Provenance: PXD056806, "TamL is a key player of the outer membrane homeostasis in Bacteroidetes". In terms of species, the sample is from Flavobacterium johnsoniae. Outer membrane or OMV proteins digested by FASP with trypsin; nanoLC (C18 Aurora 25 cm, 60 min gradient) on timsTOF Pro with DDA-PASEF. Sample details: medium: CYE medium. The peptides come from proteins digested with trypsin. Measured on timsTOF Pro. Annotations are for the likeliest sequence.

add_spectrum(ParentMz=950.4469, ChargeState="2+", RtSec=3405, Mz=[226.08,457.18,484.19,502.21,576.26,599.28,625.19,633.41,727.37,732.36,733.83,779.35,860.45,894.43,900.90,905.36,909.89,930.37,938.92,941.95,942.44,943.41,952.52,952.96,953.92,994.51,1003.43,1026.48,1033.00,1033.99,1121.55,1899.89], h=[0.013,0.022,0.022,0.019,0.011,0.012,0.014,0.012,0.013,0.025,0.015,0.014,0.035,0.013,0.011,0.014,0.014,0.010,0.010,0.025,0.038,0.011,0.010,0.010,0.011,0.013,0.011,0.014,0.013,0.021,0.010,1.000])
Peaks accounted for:
576.26 y5
732.36 y7
860.45 y8
502.21 b4
484.19 b4-H2O
941.95 prec-NH3^2
1899.89 prec
942.44 prec-NH3^2 13C
Call: NNSWLYFDKGVNEGEK (90%)
Elemental formula: C85H122N22O28 | Theoretical neutral mass: 1898.8799 Da | Precursor error: -0.3 ppm | Intensity explained: 79% | Backbone bonds with an ion: 4 of 15 | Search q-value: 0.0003 | Protein: Membrane fusion protein, cobalt-zinc-cadmium efflux system (SAMN05444388_10748, A0A1M5QIK6) | Organism: Flavobacterium johnsoniae